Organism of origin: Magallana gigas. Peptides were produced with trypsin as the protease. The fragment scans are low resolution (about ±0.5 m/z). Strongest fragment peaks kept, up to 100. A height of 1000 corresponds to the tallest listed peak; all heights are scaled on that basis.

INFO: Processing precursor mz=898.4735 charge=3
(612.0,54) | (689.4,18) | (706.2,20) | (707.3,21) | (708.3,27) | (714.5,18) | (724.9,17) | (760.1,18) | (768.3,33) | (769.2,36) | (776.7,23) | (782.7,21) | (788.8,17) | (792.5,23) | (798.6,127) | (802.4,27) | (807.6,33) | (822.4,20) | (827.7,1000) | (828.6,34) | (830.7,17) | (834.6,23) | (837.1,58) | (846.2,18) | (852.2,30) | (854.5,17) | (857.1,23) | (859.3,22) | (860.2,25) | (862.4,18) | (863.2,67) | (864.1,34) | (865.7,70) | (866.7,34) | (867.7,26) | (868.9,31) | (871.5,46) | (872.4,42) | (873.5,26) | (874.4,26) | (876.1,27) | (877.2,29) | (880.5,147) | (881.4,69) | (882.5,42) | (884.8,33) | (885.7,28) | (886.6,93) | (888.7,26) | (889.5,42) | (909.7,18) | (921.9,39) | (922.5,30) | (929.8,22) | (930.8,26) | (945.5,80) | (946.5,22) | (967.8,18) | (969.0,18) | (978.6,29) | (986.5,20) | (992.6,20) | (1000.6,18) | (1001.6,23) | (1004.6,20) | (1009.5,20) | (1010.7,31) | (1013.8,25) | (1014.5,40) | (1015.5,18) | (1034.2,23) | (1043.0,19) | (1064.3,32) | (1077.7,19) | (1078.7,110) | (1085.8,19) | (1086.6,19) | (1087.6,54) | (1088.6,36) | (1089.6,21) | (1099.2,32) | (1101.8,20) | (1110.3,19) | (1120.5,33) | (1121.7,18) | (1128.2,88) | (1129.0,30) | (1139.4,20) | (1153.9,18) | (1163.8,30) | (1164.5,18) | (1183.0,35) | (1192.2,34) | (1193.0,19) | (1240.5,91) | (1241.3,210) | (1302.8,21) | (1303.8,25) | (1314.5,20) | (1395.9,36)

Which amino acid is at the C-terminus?
Arginine, written R.

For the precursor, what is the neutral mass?
2692.399 Da, from (m/z − 1.00728) × 3.

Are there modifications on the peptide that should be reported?
None.

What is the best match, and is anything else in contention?
VNPGAVEALAVHPTDPDKFLIGYNR
Match confidence: 0.99

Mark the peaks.
y23(3+) (827.7), y15(2+) (886.6), b10 (922.5), y8 (1010.7), y19(2+) (1078.7), y20(2+) (1128.2), y23(2+) (1240.5)

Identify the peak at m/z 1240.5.
The annotation at m/z 1240.5 is y23(2+), which stands for the last 23 residues (PGAVEALAVHPTDPDKFLIGYNR), charge 2+.

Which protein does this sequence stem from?
Lethal(2) giant larvae-like protein 1 (CGI_10007347, K1PU46), residues 710 to 734; the same sequence is also encoded elsewhere (other genes: 1).

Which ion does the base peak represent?
mz=827.7; ion=y23(3+); description=the last 23 residues (PGAVEALAVHPTDPDKFLIGYNR), charge 3+

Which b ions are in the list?
b10.